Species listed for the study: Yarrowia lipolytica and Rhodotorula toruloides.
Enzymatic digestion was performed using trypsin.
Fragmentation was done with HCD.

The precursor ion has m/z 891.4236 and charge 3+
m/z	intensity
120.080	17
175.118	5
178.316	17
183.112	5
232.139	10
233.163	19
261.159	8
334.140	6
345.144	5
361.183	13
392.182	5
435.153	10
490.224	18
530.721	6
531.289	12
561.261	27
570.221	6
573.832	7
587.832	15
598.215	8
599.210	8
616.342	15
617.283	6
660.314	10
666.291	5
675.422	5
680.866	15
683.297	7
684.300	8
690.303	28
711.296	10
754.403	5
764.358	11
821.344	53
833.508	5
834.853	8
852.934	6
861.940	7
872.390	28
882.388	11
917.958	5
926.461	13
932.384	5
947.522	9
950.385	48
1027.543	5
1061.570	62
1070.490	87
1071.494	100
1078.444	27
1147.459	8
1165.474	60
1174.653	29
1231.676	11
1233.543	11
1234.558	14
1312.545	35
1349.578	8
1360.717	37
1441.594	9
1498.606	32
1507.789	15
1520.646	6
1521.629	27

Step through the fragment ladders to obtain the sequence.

Precursor m/z 891.4236 at 3+ works out to 2671.249 Da neutral mass.

y ladder, starting at 19.018 for water plus a proton, read from the C-terminus:
y1 175.118: +156.100 = R
y2 232.139: +57.021 = G
y3 361.183: +129.044 = E
y4 490.224: +129.041 = E
y5 561.261: +71.037 = A
y6 690.303: +129.042 = E
y7 821.344: +131.041 = M
y8 950.385: +129.041 = E
y9 1078.444: +128.059 = Q
y10 1165.474: +87.030 = S
y11 1312.545: +147.071 = F
y12 1441.594: +129.049 = E
y13 1498.606: +57.012 = G
Between the last y ion and the whole peptide (MH+): 1173.65 = residues not identified by this step

b series | from N-terminus | start H+ (1.007):
b? 675.422: +674.415 = residues not identified by this step
b? 947.522: +272.100 = residues not identified by this step
b? 1061.570: +114.048 = N
b? 1174.653: +113.083 = L/I
b? 1231.676: +57.023 = G
b? 1360.717: +129.041 = E
b? 1507.789: +147.072 = F

These steps get as far as (674.415 Da)(272.100 Da)NLGEFSQEMEAEEGR, leaving the gaps open. Each L may be isoleucine.

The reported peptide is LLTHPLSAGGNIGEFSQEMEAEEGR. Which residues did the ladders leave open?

674.415 = LLTHPL (calculated 674.412)
272.100 = SAGG (calculated 272.112)
Calculated mass 2671.255 Da; observed 2671.249 Da.

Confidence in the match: 0.99
Peak labels: 175.118 is y1, 232.139 is y2, 361.183 is y3, 490.224 is y4, 561.261 is y5, 690.303 is y6, 821.344 is y7, 950.385 is y8, 1078.444 is y9, 1165.474 is y10, 1312.545 is y11, 1441.594 is y12, 1498.606 is y13, 675.422 is b6, 947.522 is b10, 1061.570 is b11, 531.289 is b11++, 1174.653 is b12, 587.832 is b12++, 1231.676 is b13, 616.342 is b13++, 1360.717 is b14, 680.866 is b14++, 1507.789 is b15, 754.403 is b15++, 861.940 is b17++, 926.461 is b18++, 530.721 is y9-H2O++, 1147.459 is y10-H2O, 852.934 is b17-H2O++, 917.958 is b18-NH3++, 334.140 is GEF internal, 120.080 is F immonium
Likely interfering peptide: IFGDDYPTPDGTC[Nethylmaleimide]VR, 2+, precursor 890.89. Ions: 261.159 is b2, 660.314 is y5, 711.296 is b6, 872.390 is y7, 1070.490 is y9